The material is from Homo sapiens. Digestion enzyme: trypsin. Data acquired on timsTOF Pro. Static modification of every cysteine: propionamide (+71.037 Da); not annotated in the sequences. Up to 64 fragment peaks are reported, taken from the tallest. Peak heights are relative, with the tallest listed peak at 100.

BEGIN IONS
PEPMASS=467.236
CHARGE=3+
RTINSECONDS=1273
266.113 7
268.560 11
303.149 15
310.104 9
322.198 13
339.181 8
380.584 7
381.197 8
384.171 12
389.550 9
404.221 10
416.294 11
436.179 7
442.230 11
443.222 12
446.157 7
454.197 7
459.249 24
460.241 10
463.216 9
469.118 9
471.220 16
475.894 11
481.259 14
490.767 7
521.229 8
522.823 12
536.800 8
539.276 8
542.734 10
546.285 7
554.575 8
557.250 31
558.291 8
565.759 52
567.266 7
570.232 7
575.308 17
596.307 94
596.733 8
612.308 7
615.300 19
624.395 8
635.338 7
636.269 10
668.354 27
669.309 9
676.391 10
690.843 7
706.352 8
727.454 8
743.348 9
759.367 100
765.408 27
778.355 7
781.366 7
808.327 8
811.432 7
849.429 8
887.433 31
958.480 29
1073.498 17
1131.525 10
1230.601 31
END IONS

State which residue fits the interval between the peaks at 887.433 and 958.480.
The residue mass of alanine (A) is 71.037, which matches the gap of 71.047.

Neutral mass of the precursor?
Mass (neutral) 1398.686 Da, computed as (m/z − 1.00728) × 3.

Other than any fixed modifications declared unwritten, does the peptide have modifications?
No modification to report.

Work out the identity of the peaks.
459.249 is y3; 596.307 is y4; 759.367 is y5; 887.433 is y6; 958.480 is y7; 1073.498 is y8; 565.759 is y9++; 615.300 is y10++; 442.230 is b5; 471.220 is b9++; 557.250 is y9-NH3++

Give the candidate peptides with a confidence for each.
AVVGDAQYHHFR 99%

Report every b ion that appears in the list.
b5 and b9.

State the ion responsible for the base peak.
m/z 759.367 is y5: the last 5 residues (YHHFR), charge 1+.